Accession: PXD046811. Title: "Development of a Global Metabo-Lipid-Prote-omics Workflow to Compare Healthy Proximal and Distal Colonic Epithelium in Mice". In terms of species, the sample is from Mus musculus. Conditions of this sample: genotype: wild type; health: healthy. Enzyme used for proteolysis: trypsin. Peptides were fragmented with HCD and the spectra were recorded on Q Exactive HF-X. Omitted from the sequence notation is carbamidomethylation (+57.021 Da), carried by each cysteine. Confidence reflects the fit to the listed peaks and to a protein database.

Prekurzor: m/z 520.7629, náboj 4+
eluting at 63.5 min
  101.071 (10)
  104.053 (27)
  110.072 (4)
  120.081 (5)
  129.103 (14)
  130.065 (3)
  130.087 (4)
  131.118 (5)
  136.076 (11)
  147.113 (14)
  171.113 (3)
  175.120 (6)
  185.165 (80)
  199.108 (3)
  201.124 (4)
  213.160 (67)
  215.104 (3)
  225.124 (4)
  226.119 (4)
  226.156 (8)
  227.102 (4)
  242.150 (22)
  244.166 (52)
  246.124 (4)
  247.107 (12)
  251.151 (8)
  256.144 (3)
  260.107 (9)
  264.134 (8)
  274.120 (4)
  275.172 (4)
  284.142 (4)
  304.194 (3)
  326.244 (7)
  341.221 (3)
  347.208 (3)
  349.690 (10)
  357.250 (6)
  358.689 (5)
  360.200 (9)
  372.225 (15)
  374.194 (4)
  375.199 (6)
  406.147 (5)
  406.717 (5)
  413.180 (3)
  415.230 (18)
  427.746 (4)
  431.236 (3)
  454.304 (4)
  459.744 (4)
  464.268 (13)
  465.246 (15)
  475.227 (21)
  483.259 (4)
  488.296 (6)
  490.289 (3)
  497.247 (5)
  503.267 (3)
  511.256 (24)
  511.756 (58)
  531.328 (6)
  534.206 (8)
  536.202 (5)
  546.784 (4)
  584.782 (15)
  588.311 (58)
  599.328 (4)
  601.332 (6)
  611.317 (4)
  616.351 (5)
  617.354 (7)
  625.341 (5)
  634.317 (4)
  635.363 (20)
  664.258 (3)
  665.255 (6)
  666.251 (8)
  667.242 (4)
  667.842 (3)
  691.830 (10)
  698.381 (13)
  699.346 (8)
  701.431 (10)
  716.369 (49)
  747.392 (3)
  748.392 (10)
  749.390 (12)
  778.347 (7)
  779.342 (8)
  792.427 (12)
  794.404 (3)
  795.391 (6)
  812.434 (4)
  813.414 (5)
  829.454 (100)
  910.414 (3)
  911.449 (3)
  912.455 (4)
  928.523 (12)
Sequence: KRNPEPWEMVDPTQPQK
Probability: 0.90
Competing matches: -
Chemical formula: C91H142N26O28S | Monoisotopic mass: 2079.0208 Da | Bond coverage: 8 of 16 | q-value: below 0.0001 | Organism: Mus musculus | Precursor neutral mass: 2079.022 Da
Assignments: {"147.113": "y1", "275.172": "y2", "372.225": "y3", "601.332": "y5", "698.381": "y6", "813.414": "y7", "625.341": "b5", "584.782": "b9^2+", "634.317": "b10^2+", "691.830": "b11^2+", "129.103": "y1-H2O", "130.087": "y1-NH3", "483.259": "y4-NH3", "795.391": "y7-H2O", "101.071": "imm. Q", "104.053": "imm. M"}
Likely also present: IVLQIDNAR (2+, m/z 521.31): y1 175.120, b2 213.160, b3 326.244, y3 360.200, b4 454.304, y4 475.227, y5 588.311, y6 716.369, y7 829.454, y8 928.523